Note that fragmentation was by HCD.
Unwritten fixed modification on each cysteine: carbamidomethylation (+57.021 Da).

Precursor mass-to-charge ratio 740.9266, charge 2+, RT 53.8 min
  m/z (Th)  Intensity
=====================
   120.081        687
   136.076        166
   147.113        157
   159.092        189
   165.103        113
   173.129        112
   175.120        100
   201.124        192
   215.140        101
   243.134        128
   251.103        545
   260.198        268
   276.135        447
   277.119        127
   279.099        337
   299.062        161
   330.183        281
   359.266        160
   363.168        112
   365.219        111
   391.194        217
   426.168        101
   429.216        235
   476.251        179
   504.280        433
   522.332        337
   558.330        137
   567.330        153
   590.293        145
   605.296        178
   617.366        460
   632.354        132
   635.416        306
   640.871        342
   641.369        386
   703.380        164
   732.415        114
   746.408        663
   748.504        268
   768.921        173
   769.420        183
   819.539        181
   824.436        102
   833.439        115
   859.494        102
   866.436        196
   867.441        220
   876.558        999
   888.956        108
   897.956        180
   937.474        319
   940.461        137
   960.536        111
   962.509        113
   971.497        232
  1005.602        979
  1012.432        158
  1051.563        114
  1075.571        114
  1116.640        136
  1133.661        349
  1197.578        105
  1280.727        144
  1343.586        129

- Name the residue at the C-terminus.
  K, that is, lysine.

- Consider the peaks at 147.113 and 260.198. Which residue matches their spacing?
  The separation is 113.085, consistent with leucine or isoleucine (L/I) at residue mass 113.084.

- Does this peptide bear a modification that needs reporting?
  The answer is no.

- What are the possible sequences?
  LSFQEGAIIYVIK (0.99)

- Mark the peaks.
  m/z 120.081: immonium F
m/z 136.076: immonium Y
m/z 147.113: y1
m/z 173.129: a2
m/z 201.124: b2
m/z 260.198: y2
m/z 276.135: internal FQ
m/z 330.183: b3-H2O
m/z 359.266: y3
m/z 363.168: internal SFQ
m/z 476.251: b4
m/z 522.332: y4
m/z 558.330: y10-H2O^2
m/z 567.330: y10^2
m/z 605.296: b5
m/z 632.354: y11-NH3^2
m/z 635.416: y5
m/z 640.871: y11^2
m/z 641.369: y11^2 13C
m/z 732.415: p-NH3^2
m/z 748.504: y6
m/z 819.539: y7
m/z 876.558: y8
m/z 1005.602: y9
m/z 1116.640: y10-NH3
m/z 1133.661: y10
m/z 1280.727: y11

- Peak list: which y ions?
  y1, y2, y3, y4, y5, y6, y7, y8, y9, y10 and y11.

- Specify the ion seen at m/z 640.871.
  Ion y11^2 is the peak at m/z 640.871: the last 11 residues (FQEGAIIYVIK), charge 2+.

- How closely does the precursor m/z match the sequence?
  m/z calculated: 740.9241. Resulting error: +3.3 ppm.

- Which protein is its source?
  Abl interactor 2 (ABI2, Q9NYB9), residues 470 to 482.